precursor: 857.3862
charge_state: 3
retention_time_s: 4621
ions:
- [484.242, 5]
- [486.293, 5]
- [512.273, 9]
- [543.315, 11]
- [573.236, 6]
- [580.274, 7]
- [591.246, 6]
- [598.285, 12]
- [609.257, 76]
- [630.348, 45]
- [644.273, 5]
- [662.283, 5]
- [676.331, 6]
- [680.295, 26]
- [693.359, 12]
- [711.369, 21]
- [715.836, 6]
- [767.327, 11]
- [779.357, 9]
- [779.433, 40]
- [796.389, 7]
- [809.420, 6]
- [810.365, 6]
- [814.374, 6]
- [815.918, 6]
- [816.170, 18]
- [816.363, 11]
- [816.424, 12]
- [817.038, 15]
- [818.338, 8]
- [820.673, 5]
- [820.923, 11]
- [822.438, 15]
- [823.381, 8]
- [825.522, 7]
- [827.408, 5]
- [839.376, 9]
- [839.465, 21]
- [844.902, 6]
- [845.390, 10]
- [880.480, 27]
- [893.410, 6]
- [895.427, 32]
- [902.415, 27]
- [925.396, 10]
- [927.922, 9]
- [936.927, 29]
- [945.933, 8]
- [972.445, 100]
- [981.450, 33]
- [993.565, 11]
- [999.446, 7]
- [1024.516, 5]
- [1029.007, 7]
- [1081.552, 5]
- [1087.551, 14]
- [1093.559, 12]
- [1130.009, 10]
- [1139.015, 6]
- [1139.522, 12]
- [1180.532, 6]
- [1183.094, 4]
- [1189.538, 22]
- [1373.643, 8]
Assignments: 591.246 is y6-H2O | 609.257 is y6 | 662.283 is y7-H2O | 680.295 is y7 | 767.327 is y8 | 809.420 is b7 | 925.396 is y10 | 1024.516 is b9 | 1373.643 is b12
Hits:
* FPPPQELSQDSFGSQASSAPSMTSS - high
Formula: C109H164N28O42S | Mass error: +3.5 ppm | Share of listed intensity explained: 17% | Backbone bonds with an ion: 7 of 24 | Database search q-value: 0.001 | Neutral mass: 2569.137 Da | Order taken from the database: F1-L7, S8-Q9, D10-F12, G13-Q15, A16-S17, P20-S25

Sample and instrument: Derived from Mus musculus. Sample conditions: strain: mouse embryonic stem cells; material: nuclear extract; treatment: DSSO cross-linking; extract: anti-ARID1A immunoprecipitation, high-pH reversed-phase fractionated. Peptides were produced with trypsin as the protease. Fragment spectra were generated by CID and measured on Orbitrap Fusion Lumos.